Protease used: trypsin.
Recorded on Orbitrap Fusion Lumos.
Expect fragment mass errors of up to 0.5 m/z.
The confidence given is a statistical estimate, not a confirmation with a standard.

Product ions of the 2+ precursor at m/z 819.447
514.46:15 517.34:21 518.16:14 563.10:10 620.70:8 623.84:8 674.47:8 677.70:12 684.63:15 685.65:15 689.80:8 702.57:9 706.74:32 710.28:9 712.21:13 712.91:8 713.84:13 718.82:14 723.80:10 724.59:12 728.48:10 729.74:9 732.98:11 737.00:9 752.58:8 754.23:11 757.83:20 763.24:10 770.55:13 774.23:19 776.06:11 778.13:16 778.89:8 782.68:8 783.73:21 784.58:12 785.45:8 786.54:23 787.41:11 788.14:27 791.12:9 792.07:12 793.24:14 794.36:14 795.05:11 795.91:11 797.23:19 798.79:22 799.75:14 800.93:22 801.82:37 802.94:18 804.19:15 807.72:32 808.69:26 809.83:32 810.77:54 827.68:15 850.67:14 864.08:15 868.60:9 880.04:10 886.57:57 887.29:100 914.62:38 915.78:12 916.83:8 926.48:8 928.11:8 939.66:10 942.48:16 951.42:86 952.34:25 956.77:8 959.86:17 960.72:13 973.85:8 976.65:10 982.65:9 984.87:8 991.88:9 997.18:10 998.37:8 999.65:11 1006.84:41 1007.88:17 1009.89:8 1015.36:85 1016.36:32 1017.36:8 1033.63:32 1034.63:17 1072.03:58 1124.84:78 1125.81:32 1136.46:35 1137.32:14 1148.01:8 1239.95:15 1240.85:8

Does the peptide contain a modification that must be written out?
No, none.

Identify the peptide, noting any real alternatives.
LLTADPISGGGPAEAIR
Conf.: confident, 98%
Alternative assignments: none

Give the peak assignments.
ion	m/z
y8	770.55
y10	914.62
y12	1124.84
y15^2	706.74
b7	724.59
b9	868.60
b11	982.65
y8-18	752.58
b5 or y11^2	514.46
parent-18^2	810.77
y10 M+1	915.78
y12 M+1	1125.81

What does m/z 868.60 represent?
m/z 868.60 corresponds to b9, i.e. the first 9 residues (LLTADPISG), charge 1+.

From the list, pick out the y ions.
y8, y10, y12 and y15.

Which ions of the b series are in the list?
b7, b9 and b11.

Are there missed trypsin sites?
Missed sites: 0.